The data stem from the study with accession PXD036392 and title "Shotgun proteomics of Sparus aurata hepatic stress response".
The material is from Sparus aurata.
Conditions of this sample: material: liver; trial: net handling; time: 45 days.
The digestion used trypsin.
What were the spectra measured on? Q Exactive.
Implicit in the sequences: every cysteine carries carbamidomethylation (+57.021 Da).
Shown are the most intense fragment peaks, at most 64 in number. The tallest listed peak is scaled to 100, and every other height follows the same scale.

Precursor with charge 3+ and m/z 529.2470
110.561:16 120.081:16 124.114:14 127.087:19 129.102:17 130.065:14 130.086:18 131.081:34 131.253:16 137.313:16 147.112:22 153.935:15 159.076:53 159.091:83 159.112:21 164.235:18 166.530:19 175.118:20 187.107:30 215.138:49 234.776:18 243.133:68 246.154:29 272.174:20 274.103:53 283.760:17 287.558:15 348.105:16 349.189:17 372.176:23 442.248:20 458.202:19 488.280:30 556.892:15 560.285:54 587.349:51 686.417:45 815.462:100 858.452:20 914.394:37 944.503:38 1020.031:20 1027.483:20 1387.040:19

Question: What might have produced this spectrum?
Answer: TGDVWLGCHPNAMK (99%)

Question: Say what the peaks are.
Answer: 147.112 is y1+, 349.189 is y3+, 560.285 is y5+, 914.394 is y8+, 1027.483 is y9+, 159.076 is b2+, 274.103 is b3+, 129.102 is y1-H2O+, 130.086 is y1-NH3+, 131.081 is a2+, 458.202 is int GDVW, 159.091 is W immonium
Looks chimeric with: IEEVVLEAR (2+, m/z 529.30): 175.118 is y1+, 243.133 is b2+, 246.154 is y2+, 372.176 is b3+, 488.280 is y4+, 587.349 is y5+, 686.417 is y6+, 815.462 is y7+, 944.503 is y8+